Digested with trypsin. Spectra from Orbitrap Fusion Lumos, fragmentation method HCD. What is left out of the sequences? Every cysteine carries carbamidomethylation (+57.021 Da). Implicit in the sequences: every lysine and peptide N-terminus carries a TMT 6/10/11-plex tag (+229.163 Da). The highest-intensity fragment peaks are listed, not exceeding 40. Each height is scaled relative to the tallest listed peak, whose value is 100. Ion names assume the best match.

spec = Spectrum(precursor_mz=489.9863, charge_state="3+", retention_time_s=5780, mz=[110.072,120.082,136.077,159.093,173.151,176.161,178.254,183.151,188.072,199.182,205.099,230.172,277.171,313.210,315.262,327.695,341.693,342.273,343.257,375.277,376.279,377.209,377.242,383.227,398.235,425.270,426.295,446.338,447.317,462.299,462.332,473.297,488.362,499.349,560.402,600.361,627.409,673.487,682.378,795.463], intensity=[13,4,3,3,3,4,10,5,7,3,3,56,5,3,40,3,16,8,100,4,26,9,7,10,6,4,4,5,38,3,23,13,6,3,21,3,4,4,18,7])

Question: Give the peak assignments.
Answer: y1 +K (376.279), y2 +A (447.317), y3 +L (560.402), y4 +L (673.487), b1 +H(ox) (383.227), b3^2 +IG (277.171), b4 +E (682.378), b4^2 (341.693), b5 +L (795.463), b5^2 (398.235), imm(H) (110.072), tag ion (230.172)

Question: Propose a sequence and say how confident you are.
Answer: H(ox)IGELLLAK
Est. probability: 90%

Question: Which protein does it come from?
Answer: CO-methylating acetyl-CoA synthase (Dhaf_2797, B8FXA2), residues 440 to 448.

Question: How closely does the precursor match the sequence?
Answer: Theoretical m/z 489.9815; mass error +9.8 ppm.